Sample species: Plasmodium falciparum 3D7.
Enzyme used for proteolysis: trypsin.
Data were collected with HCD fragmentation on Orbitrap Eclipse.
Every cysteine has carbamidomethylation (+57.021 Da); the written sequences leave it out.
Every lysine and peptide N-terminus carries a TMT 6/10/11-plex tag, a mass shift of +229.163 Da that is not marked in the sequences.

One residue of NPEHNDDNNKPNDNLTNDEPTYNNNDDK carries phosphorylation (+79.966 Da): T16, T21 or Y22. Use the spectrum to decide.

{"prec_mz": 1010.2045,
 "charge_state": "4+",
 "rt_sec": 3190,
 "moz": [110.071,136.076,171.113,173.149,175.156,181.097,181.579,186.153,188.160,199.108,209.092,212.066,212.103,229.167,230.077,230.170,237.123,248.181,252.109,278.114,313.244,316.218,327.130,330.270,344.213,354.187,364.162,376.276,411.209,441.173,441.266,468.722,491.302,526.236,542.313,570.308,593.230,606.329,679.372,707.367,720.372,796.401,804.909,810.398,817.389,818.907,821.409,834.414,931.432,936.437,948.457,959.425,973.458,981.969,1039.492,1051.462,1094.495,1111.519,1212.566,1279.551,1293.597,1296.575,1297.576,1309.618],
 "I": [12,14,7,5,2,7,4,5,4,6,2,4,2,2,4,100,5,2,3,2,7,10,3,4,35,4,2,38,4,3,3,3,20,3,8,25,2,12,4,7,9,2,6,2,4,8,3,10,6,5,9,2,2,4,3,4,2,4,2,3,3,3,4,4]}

What is seen for y8+ at 1212.566 and y9+ at 1309.618 fits T16 and does not fit T21. For y7+ at 1111.519, y8+ at 1212.566 and y9+ at 1309.618, T16 gives a match and placement on Y22 gives none. The site is T16, and the peptide is written NPEHNDDNNKPNDNLT(+79.97)NDEPTYNNNDDK.

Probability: 0.98
Assignments:
  230.17 intact tag
  376.28 y1+
  344.21 b1+
  570.31 b3+
  491.30 y2+
  136.08 imm(Y)
  606.33 y3+
  110.07 imm(H)
  316.22 a1+
  834.41 y5+
  948.46 y6+
  720.37 y4+
  542.31 a3+
  818.91 b10++
  171.11 int. PT-CO
  707.37 b4+
  181.10 int. PT-H2O
  931.43 y6-NH3+
  199.11 int. PT
  936.44 b6+
  1051.46 b7+
  354.19 b4++
  1111.52 y7+
  817.39 y5-NH3+
  1309.62 y9+
  230.08 int. ND
  679.37 a4+
  411.21 b5++
  981.97 b13++
  1279.55 b9+
  468.72 b6++
  327.13 int. PND
  441.17 int. PNDN
  441.27 b2+
  821.41 b5+
  252.11 int. HN
  526.24 b7++
  212.10 int. PN
  1094.50 y7-NH3+
  973.46 b13-NH3++
  593.23 int. PEHND
  364.16 int. PEH
  1212.57 y8+
  810.40 b10-NH3++
  278.11 int. YN